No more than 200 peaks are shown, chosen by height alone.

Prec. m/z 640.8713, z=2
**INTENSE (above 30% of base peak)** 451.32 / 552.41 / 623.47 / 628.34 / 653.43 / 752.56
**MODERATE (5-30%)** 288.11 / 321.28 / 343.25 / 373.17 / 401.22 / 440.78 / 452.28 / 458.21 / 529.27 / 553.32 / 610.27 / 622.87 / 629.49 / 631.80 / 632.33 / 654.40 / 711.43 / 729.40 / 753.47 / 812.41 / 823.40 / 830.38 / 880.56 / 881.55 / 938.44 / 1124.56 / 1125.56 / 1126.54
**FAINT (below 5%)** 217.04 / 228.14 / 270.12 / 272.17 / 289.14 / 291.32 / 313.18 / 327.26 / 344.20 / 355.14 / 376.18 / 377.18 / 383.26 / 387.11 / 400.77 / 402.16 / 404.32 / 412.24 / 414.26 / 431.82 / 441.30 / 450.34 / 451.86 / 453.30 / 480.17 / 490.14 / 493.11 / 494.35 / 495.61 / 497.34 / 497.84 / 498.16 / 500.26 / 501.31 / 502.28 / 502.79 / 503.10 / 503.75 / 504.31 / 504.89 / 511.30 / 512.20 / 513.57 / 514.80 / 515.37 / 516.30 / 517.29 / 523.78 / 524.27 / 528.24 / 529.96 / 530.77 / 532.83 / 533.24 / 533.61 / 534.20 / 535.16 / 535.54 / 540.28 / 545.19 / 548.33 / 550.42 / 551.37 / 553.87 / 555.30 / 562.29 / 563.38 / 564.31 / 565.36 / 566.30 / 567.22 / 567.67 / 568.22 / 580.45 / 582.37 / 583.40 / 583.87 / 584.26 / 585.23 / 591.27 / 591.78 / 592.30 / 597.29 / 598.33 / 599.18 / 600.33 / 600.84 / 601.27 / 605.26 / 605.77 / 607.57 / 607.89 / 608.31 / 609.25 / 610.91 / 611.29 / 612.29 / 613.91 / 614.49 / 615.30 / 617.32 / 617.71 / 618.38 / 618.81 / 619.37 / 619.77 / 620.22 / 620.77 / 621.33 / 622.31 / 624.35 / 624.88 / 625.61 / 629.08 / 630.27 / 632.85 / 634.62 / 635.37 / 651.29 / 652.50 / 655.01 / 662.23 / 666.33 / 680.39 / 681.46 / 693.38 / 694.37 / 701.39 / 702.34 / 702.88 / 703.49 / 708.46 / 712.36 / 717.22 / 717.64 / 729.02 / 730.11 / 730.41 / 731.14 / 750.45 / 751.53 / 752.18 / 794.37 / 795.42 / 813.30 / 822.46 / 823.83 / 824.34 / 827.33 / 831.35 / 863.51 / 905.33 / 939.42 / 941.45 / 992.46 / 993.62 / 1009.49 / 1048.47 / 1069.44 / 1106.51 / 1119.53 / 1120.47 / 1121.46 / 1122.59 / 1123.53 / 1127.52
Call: SEAIQVTTK(+304.21) (confidence 99%)
Modified residues: a TMTpro tag on K9
Formula: C49[13C]7H98N12[15N]2O19
Error: -2.2 ppm
Explained intensity: 54%
Backbone bonds with an ion: 7 of 8
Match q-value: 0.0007
Order not shown by the fragments: S1-E2
Matched peaks:
* 217.04 = b(2)
* 288.11 = b(3)
* 401.22 = b(4)
* 402.16 = b(4) iso1
* 451.32 = y(1)
* 511.30 = b(5)-H2O
* 529.27 = b(5)
* 552.41 = y(2)
* 553.32 = y(2) iso1
* 600.33 = a(6)
* 610.27 = b(6)-H2O
* 628.34 = b(6)
* 631.80 = p-H2O++
* 653.43 = y(3)
* 654.40 = y(3) iso1
* 701.39 = a(7)
* 711.43 = b(7)-H2O
* 729.40 = b(7)
* 752.56 = y(4)
* 753.47 = y(4) iso1
* 812.41 = b(8)-H2O
* 813.30 = b(8)-H2O iso1
* 830.38 = b(8)
* 831.35 = b(8) iso1
* 863.51 = y(5)-NH3
* 880.56 = y(5)
* 881.55 = y(5) iso1

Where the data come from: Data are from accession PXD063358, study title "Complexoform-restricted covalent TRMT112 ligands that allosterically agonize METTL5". Taxonomy: Homo sapiens. Experimental condition: strain: Ramos; material: cells; extract: streptavidin enrichment of probe-labelled proteins (protein-directed ABPP); method: TMT multiplex, MS3, Orbitrap; multiplexed conditions: DMSO or competitors FWG-1A, FWG-1B, FWG-2A, FWG-2B (50 µM, 3 h) followed by alkyne probes FWG-3A, FWG-3B, FWG-4A, FWG-4B (10 µM, 1 h); fraction: 04. Proteolysis: trypsin. Peptide fragmentation: CID. Fragments were measured at unit resolution, so match them within 0.5 m/z.